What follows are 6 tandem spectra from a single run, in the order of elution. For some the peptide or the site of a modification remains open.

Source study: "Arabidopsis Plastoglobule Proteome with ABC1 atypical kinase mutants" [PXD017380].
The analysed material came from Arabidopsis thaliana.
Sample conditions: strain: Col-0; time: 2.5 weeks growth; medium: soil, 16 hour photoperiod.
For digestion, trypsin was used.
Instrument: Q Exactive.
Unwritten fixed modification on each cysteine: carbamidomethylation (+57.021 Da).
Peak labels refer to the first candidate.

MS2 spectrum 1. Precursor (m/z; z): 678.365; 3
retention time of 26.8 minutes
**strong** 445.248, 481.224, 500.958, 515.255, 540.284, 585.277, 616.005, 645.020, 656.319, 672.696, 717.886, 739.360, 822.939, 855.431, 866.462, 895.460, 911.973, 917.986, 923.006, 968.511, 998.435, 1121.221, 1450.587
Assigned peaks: -
Possible identities: unassigned

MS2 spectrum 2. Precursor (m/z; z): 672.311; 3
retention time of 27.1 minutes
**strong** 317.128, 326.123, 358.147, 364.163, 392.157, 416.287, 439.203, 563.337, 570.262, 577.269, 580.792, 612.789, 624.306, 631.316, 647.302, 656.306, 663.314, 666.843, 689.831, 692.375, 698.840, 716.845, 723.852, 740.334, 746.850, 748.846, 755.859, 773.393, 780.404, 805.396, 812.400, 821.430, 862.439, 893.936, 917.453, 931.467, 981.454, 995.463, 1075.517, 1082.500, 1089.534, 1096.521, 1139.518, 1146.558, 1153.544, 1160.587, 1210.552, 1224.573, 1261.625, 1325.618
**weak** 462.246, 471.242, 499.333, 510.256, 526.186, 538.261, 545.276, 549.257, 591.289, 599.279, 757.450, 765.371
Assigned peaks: -
Possible identities: none found

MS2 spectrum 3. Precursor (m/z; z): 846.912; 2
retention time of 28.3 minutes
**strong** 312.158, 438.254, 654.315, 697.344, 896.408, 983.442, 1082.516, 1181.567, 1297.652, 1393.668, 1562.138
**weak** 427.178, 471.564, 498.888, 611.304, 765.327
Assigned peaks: {"int. PDV": 312.16, "b6": 611.30, "y5": 654.32, "y12(2+)": 697.34, "y6-NH3": 765.33, "y7": 896.41, "y8": 983.44, "y9": 1082.52, "y10": 1181.57, "y12": 1393.67}
Possible identities:
  LADPDVVSNQSEYQK, good

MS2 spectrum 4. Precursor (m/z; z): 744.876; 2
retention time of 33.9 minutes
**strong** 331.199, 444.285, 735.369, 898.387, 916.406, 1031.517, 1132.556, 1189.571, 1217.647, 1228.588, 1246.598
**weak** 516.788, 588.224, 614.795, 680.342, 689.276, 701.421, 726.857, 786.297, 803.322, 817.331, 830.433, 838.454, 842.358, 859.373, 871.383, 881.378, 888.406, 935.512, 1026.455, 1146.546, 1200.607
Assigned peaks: -
Possible identities: not identified

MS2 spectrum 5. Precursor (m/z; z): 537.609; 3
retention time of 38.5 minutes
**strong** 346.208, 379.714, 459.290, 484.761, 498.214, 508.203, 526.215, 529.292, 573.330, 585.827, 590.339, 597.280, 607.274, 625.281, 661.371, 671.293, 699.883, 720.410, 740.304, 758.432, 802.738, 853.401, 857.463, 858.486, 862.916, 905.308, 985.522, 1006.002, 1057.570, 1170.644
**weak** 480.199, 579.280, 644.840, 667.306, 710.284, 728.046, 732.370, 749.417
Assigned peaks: -
Possible identities: unassigned

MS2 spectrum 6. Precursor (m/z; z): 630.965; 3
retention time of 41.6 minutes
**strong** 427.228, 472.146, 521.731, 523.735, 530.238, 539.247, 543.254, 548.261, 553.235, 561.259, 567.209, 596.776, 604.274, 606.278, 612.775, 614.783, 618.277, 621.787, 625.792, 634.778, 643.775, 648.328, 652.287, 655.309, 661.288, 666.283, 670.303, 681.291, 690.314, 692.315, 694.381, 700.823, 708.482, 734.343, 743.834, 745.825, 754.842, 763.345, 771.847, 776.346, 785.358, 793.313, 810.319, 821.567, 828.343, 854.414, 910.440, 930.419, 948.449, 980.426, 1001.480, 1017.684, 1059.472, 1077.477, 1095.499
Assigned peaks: -
Possible identities: unknown